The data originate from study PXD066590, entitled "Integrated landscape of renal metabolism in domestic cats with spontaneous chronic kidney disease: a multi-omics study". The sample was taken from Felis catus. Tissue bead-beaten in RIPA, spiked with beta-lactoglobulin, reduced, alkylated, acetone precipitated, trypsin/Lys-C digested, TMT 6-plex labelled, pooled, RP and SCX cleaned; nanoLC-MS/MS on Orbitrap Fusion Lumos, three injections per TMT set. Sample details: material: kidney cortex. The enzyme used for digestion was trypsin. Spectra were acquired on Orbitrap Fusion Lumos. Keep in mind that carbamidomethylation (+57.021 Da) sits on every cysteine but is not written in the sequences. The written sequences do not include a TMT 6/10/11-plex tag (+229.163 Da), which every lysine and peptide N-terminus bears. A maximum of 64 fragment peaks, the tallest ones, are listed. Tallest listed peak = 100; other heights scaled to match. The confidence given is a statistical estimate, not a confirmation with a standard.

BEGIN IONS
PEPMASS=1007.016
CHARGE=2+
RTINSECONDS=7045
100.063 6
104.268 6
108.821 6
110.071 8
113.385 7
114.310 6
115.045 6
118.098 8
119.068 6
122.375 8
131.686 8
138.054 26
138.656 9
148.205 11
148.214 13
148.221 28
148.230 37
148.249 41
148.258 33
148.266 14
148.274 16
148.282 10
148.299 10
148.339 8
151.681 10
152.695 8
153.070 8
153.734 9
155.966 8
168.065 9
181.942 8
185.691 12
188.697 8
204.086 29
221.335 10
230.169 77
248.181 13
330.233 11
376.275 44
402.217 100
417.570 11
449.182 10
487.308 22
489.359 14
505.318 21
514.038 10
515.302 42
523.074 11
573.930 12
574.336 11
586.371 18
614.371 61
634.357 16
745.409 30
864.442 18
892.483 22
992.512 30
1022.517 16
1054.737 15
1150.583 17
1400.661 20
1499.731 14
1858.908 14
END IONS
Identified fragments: {"376.28": "y_1 +K", "505.32": "y_2 +E", "634.36": "y_3 +E", "864.44": "y_5 +TE", "992.51": "y_7 +GA", "402.22": "b_2 +GD", "515.30": "b_3 +I", "614.37": "b_4 +V", "745.41": "b_5 +M", "892.48": "b_6 +F", "487.31": "a_3", "586.37": "a_4", "230.17": "intact tag"}
What it could be: {"GDIVMFEGATEEEK": "almost certain, 99%"}
Backbone bonds with an ion: 10 of 13
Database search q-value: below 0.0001
Residues whose order the peaks leave open: G1-D2, G8-A9, T10-E11